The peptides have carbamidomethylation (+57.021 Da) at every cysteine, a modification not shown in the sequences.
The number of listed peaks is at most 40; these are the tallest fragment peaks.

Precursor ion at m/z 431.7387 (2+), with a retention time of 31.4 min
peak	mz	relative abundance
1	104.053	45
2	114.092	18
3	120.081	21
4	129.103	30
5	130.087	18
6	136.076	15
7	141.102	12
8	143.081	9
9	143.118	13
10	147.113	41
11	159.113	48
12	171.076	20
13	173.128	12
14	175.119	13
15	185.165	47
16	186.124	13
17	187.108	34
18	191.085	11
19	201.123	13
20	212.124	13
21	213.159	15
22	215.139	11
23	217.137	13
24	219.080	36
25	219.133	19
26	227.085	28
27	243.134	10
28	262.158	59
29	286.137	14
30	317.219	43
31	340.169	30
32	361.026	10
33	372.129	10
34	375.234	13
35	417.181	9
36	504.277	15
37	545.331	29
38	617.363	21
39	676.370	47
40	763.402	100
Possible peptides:
1) VSMLDGIK (confidence 99%)
Mods: none | Formula: C37H67N9O12S | Monoisotopic mass: 861.4630 Da | Precursor error: -0.2 ppm | Explained intensity: 50% | Backbone bonds with an ion: 5 of 7 | Precursor neutral mass: 861.463 Da | Specificity: one end was not made by the enzyme
Annotated peaks: 147.113 is y1, 317.219 is y3, 545.331 is y5, 676.370 is y6, 763.402 is y7, 187.108 is b2, 129.103 is y1-H2O, 130.087 is y1-NH3, 159.113 is a2, 191.085 is internal SM-CO, 219.080 is internal SM, 417.181 is internal MLDG, 104.053 is immonium M

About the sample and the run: The protease used was trypsin. Fragmentation by HCD; spectra measured on Q Exactive HF.